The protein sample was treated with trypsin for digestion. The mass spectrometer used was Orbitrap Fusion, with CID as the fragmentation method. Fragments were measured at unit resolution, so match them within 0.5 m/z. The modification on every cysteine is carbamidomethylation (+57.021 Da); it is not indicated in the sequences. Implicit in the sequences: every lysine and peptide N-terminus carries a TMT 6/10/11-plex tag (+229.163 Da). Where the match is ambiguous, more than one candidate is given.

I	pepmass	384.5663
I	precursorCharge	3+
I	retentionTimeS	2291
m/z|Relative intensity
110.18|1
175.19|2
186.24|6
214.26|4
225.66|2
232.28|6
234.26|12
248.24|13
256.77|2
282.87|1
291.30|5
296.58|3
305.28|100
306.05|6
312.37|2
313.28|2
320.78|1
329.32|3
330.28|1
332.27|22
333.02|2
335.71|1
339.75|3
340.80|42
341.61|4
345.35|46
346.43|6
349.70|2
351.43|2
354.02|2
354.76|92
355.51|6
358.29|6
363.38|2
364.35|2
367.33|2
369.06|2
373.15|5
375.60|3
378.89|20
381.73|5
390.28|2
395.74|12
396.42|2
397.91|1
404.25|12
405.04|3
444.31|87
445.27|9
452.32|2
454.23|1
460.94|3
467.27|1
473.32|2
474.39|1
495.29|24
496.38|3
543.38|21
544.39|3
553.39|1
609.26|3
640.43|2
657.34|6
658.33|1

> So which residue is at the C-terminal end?
The residue is arginine (R).

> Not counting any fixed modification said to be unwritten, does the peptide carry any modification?
None to report.

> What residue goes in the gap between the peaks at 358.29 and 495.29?
Measured gap 137.00 versus residue mass 137.06: a match to histidine (H).

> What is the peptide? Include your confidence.
QHNVVLGR [firm]

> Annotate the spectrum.
b3²⁺ at 305.28; b4²⁺ at 354.76; y4 at 444.31; y3 at 345.35; b2 at 495.29; y5 at 543.38; precursor-H2O³⁺ at 378.89; b2²⁺ at 248.24; b5²⁺ at 404.25; y4 isotope at 445.27; y2 at 232.28; y6 at 657.34; b1 at 358.29; b2 isotope at 496.38; b3 at 609.26; y6²⁺ at 329.32; y5 isotope at 544.39; b6²⁺ at 460.94; y1 at 175.19; y6 isotope at 658.33

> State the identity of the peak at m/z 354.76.
The peak at m/z 354.76 is assigned to b4²⁺, which represents the first 4 residues (QHNV), charge 2+.

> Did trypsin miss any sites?
No missed sites.